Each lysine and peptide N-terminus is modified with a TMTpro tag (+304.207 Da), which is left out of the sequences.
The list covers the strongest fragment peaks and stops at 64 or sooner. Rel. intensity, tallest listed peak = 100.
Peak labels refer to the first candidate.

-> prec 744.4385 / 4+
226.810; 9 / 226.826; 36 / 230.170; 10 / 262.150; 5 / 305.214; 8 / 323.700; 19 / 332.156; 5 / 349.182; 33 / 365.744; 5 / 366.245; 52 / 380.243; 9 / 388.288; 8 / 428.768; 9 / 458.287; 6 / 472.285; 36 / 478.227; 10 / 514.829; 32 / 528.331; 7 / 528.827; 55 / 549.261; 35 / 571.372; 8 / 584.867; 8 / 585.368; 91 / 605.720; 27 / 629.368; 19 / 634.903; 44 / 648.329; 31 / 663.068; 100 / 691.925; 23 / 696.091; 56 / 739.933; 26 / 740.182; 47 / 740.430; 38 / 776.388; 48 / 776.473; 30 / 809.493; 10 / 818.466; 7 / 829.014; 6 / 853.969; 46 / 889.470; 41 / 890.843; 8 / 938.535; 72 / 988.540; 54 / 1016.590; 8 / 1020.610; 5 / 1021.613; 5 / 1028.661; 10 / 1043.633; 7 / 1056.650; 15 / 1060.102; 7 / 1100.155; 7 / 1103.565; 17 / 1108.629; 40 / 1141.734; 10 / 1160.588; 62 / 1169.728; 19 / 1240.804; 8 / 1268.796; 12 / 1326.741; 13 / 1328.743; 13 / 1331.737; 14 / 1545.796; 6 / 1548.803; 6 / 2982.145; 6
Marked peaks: 262.15 is y_2+, 349.18 is y_3+, 478.23 is y_4+, 549.26 is y_5+, 648.33 is y_6+, 776.39 is y_7+, 889.47 is y_8+, 988.54 is y_9+, 1103.57 is y_10+, 1160.59 is y_11+, 853.97 is y_13++, 1016.59 is y_16++, 1060.10 is y_17++, 1108.63 is y_18++, 323.70 is b_3++, 380.24 is b_4++, 428.77 is b_5++, 472.29 is b_6++, 1056.65 is b_7+, 528.83 is b_7++, 1169.73 is b_8+, 585.37 is b_8++, 1268.80 is b_9+, 634.90 is b_9++, 691.93 is b_10++, 605.72 is b_11+++, 663.07 is b_13+++, 1043.63 is b_14++, 696.09 is b_14+++, 776.47 is b_16+++, 809.49 is b_17+++, 332.16 is y_3-NH3+, 629.37 is b_3-NH3+, 1141.73 is a_8+, 1240.80 is a_9+, 739.93 is p-H2O++++, 740.18 is p-NH3++++, 305.21 is tag ion, 740.43 is p-NH3++++ iso1
Peptide: RANIPSILVNKGDVIQVAESSR - near certain
Monoisotopic mass: 2973.7220 Da
Mass error: +1.0 ppm
Matched intensity: 76%
Bond coverage: 18 of 21
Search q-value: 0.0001

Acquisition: The analysed material came from Bdellovibrio bacteriovorus HD100. Cell pellets boiled in SDS/DTT, SP3 cleanup, trypsin digestion, TMTpro 18-plex labelling with pooled reference, high-pH reversed-phase prefractionation into 9 pools, nano-LC C18 DDA on Orbitrap with HCD. Sample details: strain: HD100 and K-12 MG1655; material: cell pellet; genotype: wild type; medium: Ca/HEPES buffer. The enzyme used for digestion was trypsin. The instrument was Orbitrap Fusion Lumos.